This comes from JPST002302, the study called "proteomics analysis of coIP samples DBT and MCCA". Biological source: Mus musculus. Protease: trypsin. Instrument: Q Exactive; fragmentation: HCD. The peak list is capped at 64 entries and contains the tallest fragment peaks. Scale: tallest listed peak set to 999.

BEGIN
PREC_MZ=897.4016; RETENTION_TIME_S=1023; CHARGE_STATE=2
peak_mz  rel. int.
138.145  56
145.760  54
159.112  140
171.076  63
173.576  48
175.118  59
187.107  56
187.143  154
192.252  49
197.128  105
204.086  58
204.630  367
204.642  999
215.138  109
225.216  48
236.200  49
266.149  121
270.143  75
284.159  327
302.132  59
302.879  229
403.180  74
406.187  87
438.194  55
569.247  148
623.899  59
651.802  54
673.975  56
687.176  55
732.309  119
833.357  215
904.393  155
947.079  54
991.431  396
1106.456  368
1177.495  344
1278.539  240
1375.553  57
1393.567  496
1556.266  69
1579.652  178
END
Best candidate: ITSVDTADSATYYC[Carbamidomethyl]AR 75%
What each peak is: {"175.118": "y1", "406.187": "y3", "569.247": "y4", "732.309": "y5", "833.357": "y6", "904.393": "y7", "991.431": "y8", "1106.456": "y9", "1177.495": "y10", "1278.539": "y11", "1393.567": "y12", "1579.652": "y14", "215.138": "b2", "1375.553": "y12-H2O", "197.128": "b2-H2O", "284.159": "b3-H2O", "187.143": "a2", "159.112": "internal SV-CO", "187.107": "internal SV", "302.132": "internal SVD", "403.180": "internal TSVD"}